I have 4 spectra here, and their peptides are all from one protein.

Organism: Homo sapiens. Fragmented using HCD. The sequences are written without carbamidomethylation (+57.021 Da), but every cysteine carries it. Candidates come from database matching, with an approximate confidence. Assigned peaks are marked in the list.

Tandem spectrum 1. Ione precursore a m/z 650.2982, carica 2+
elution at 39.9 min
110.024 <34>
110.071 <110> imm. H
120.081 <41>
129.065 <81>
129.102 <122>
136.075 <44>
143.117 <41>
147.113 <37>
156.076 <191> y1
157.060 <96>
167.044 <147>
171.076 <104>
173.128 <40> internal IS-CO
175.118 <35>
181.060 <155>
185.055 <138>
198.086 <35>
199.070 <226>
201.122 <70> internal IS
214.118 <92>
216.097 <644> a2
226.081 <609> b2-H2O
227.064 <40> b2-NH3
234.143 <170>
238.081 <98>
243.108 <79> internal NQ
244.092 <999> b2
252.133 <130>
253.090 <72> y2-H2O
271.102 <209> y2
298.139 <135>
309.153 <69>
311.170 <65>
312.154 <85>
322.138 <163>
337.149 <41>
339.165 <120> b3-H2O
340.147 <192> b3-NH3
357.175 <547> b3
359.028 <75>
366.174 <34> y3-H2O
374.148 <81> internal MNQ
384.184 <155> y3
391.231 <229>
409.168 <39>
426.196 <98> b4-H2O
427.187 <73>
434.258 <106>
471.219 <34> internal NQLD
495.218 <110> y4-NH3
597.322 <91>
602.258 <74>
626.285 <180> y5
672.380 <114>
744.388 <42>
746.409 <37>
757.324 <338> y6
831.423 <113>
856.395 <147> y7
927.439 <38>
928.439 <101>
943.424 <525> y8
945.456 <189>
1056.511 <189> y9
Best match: NEISVMNQLDH
Est. probability: 99%

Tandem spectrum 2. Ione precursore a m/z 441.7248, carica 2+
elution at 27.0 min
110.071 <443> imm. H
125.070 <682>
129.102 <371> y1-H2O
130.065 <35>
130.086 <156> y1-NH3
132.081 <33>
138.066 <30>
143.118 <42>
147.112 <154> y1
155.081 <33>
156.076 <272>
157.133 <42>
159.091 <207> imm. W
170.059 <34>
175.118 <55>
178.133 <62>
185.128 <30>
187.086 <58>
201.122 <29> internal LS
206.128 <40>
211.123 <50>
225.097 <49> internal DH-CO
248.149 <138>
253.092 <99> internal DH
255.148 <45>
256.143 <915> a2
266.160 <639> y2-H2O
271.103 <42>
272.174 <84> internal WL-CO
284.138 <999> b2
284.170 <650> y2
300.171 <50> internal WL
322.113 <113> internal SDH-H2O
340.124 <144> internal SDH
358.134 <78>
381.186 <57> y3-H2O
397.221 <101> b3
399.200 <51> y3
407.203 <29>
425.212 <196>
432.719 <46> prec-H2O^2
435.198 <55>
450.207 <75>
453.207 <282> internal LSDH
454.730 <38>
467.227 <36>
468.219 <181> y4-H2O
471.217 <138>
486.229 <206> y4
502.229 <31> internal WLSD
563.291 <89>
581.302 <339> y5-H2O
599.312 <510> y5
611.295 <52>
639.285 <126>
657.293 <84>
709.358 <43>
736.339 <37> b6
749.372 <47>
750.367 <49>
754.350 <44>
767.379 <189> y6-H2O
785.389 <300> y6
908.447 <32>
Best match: PWLSDHK
Est. probability: 99%

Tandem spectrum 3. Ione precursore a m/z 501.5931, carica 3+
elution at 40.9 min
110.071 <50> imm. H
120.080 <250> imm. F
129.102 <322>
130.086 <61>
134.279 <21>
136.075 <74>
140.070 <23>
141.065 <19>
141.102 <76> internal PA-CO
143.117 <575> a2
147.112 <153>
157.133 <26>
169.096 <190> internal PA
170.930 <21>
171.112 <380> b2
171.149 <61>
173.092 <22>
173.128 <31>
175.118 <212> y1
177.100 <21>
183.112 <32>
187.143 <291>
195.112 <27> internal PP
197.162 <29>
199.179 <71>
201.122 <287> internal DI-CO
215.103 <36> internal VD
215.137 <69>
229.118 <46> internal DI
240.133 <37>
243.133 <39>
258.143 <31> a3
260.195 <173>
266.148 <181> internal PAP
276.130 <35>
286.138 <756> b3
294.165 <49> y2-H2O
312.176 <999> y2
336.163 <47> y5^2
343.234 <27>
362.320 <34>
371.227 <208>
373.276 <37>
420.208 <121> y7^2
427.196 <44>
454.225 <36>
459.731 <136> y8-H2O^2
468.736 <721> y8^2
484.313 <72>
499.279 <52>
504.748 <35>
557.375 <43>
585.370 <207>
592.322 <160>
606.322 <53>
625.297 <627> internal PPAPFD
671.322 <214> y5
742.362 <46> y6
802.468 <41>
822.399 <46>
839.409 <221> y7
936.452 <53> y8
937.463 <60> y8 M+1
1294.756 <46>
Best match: AVDIPAPPAPFDHR
Est. probability: 99%

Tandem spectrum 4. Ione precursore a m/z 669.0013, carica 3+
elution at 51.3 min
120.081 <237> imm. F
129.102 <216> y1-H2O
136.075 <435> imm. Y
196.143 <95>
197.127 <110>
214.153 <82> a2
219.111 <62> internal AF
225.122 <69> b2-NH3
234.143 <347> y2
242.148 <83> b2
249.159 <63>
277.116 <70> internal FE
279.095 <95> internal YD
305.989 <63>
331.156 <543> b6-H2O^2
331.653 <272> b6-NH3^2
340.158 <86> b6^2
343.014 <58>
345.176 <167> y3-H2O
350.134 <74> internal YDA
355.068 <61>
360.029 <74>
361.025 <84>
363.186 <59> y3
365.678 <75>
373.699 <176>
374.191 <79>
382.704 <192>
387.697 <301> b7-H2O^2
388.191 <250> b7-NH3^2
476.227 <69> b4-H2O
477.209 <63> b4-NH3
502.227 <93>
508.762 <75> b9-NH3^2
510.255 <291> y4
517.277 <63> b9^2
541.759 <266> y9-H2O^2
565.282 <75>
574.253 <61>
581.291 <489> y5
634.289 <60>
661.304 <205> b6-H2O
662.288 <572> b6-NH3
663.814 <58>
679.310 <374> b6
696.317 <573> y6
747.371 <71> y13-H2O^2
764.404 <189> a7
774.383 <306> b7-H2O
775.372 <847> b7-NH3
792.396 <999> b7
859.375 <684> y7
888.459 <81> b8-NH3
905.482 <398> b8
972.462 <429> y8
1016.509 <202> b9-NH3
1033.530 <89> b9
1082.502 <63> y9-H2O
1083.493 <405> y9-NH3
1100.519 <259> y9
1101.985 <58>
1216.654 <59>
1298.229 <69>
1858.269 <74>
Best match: QLDHANLIQLYDAFESK
Est. probability: 99%

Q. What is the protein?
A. Myosin light chain kinase family member 4 (MYLK4, Q86YV6).

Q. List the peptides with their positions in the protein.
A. AVDIPAPPAPFDHR (78-91), NEISVMNQLDH (150-160), QLDHANLIQLYDAFESK (157-173), PWLSDHK (359-365).

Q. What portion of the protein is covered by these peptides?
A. 45 out of 388 residues (12%).